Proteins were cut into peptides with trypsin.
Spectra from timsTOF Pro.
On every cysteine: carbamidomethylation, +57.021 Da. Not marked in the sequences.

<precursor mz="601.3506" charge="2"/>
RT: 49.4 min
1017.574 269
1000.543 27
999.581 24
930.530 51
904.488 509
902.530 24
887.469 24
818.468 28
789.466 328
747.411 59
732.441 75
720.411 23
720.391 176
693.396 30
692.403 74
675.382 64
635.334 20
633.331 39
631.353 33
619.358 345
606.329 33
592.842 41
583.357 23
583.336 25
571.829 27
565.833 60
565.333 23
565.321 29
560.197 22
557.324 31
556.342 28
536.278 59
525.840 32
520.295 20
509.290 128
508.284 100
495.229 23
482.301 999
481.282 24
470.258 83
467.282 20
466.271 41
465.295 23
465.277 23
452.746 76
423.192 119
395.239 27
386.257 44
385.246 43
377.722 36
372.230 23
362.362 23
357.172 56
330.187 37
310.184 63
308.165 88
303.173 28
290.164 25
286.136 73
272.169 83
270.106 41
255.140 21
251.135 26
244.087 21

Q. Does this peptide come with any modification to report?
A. None.

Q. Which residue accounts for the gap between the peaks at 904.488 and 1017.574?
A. Measured gap 113.086 versus residue mass 113.084: a match to leucine or isoleucine (L/I).

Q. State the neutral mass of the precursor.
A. 1200.687 Da, obtained as 2 × (m/z − 1.00728).

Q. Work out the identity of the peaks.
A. 482.30 [y4] | 904.49 [y8] | 619.36 [y5] | 789.47 [y7] | 1017.57 [y9] | 509.29 [y9(2+)] | 423.19 [int. DGLH] | 272.17 [y2] | 470.26 [b5] | 452.75 [y8(2+)] | 732.44 [y6] | 692.40 [a7] | 286.14 [int. LDG] | 310.18 [y5(2+)] | 565.83 [y10(2+)] | 930.53 [b9] | 385.25 [y3] | 592.84 [prec-NH3(2+)] | 557.32 [y10-NH3(2+)] | 395.24 [y7(2+)] | 1000.54 [y9-NH3] | 583.34 [b6] | 887.47 [y8-NH3] | 999.58 [y9-H2O] | 465.28 [y4-NH3] | 565.33 [b6-H2O] | 720.41 [b7] | 255.14 [y2-NH3]

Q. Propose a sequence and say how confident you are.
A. ALLDGLHPLPR (very strong)

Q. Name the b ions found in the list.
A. b5, b6, b7 and b9.